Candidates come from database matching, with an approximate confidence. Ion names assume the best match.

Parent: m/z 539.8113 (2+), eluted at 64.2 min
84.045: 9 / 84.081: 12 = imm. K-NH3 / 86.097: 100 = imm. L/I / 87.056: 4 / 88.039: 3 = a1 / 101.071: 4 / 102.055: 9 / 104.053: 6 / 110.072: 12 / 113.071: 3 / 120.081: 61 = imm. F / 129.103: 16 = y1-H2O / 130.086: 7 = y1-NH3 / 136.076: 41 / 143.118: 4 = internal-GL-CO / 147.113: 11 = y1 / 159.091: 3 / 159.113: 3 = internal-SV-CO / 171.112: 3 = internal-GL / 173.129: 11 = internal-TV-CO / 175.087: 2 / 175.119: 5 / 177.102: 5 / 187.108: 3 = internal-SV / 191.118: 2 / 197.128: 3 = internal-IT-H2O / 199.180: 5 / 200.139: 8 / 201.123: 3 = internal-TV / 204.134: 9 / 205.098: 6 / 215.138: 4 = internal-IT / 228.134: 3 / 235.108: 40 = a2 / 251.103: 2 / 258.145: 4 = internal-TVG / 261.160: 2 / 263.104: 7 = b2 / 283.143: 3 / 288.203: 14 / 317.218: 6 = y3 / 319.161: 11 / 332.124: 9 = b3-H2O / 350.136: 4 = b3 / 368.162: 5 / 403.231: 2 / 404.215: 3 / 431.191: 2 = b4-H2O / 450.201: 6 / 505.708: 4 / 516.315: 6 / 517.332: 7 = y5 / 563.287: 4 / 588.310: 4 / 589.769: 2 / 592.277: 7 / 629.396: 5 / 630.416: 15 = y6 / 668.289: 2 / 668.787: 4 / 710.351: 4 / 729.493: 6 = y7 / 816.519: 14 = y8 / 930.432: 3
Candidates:
1. DFSVITVGLK	98%
Molecular formula: C50H83N11O15
Precursor mass error: +1.0 ppm
Bonds covered: 6 of 9
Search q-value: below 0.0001
Measured neutral mass: 1077.608 Da
Residues whose order the peaks leave open: D1-F2, T6-V7, G8-L9

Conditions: Species sampled: Maribacter sp. MAR_2009_72. Sample details: strain: MAR_2009_72 (DSM 29384); material: cells; medium: HaHa_100V with 0.3 g/L casamino acids; treatment: galactose; dose: 2 g/L; time: harvest at OD600 0.25. Cleavage enzyme: trypsin. Instrument used: Q Exactive HF. Fragmentation used: HCD.